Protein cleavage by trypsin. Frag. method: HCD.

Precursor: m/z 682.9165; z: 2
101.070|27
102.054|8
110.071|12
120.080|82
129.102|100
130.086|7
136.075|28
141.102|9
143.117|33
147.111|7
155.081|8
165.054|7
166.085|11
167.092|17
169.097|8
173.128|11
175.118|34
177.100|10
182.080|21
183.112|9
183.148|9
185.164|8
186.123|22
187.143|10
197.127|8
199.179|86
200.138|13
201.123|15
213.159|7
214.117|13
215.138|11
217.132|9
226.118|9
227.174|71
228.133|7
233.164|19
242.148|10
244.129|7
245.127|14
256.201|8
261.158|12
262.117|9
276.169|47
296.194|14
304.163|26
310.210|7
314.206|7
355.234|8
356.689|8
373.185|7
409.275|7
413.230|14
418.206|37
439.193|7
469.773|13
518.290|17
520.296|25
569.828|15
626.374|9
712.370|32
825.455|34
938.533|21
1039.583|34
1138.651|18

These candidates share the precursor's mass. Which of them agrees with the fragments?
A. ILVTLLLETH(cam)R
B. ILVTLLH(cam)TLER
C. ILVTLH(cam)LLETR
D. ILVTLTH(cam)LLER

The answer is B, ILVTLLH(cam)TLER. Matches among the b and y ions: 13 for A, 15 for B, 13 for C and 12 for D.

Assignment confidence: good
Matched peaks: 102.054 imm(E), 110.071 imm(H), 175.118 y1, 199.179 a2, 227.174 b2, 296.194 internal-LVT-H2O, 304.163 y2, 314.206 internal-LVT, 356.689 y5²⁺, 409.275 b4-H2O, 413.230 y6²⁺, 469.773 y7²⁺, 518.290 y4, 520.296 y8²⁺, 569.828 y9²⁺, 626.374 y10²⁺, 712.370 y5, 825.455 y6, 938.533 y7, 1039.583 y8, 1138.651 y9